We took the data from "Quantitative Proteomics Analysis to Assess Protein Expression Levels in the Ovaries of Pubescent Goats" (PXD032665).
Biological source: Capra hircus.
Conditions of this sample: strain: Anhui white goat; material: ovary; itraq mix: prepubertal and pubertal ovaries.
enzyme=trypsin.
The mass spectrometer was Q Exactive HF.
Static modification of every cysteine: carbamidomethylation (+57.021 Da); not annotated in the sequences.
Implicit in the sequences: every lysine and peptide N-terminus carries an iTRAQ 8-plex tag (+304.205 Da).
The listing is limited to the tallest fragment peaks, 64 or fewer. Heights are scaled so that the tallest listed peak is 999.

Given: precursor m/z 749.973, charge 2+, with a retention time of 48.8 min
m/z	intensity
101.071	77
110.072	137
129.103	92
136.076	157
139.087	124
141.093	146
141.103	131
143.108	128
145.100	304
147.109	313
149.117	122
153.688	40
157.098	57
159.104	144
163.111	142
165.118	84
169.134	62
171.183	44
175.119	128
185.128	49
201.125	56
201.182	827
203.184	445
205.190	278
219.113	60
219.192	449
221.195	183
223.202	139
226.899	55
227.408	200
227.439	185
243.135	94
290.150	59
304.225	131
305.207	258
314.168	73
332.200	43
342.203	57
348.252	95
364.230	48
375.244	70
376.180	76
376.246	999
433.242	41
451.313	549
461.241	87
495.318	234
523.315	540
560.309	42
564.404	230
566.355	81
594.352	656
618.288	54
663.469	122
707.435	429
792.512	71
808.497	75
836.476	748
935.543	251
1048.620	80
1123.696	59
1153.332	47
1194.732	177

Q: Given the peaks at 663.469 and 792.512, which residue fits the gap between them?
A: The gap comes to 129.043. The residue that fits is glutamate (E), residue mass 129.043.

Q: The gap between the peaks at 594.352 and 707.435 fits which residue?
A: That is a gap of 113.083, so it matches leucine or isoleucine (L/I) (residue mass 113.084).

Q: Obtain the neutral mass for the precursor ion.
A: 1497.931 Da, obtained as 2 × (m/z − 1.00728).

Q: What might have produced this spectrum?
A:
  AFALEVIK | 99%

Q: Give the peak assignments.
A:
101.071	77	unknown
110.072	137	unknown
129.103	92	unknown
136.076	157	unknown
139.087	124	unknown
141.093	146	unknown
141.103	131	unknown
143.108	128	unknown
145.100	304	unknown
147.109	313	unknown
149.117	122	unknown
153.688	40	unknown
157.098	57	unknown
159.104	144	unknown
163.111	142	unknown
165.118	84	unknown
169.134	62	unknown
171.183	44	unknown
175.119	128	unknown
185.128	49	internal AL
201.125	56	unknown
201.182	827	unknown
203.184	445	unknown
205.190	278	unknown
219.113	60	internal FA
219.192	449	unknown
221.195	183	unknown
223.202	139	unknown
226.899	55	unknown
227.408	200	unknown
227.439	185	unknown
243.135	94	unknown
290.150	59	unknown
304.225	131	unknown
305.207	258	unknown
314.168	73	internal ALE
332.200	43	unknown
342.203	57	internal LEV
348.252	95	a1
364.230	48	unknown
375.244	70	unknown
376.180	76	unknown
376.246	999	b1
433.242	41	unknown
451.313	549	y1
461.241	87	unknown
495.318	234	a2
523.315	540	b2
560.309	42	unknown
564.404	230	y2
566.355	81	a3
594.352	656	b3
618.288	54	unknown
663.469	122	y3
707.435	429	b4
792.512	71	y4
808.497	75	unknown
836.476	748	b5
935.543	251	b6
1048.620	80	b7
1123.696	59	y7
1153.332	47	unknown
1194.732	177	unknown

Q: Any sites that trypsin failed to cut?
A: No missed cleavages.

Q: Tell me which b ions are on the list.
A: b1, b2, b3, b4, b5, b6 and b7.

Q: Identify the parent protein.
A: inorganic diphosphatase (PPA2, A0A452DW40), residues 270 to 277 (shared; other genes: 3).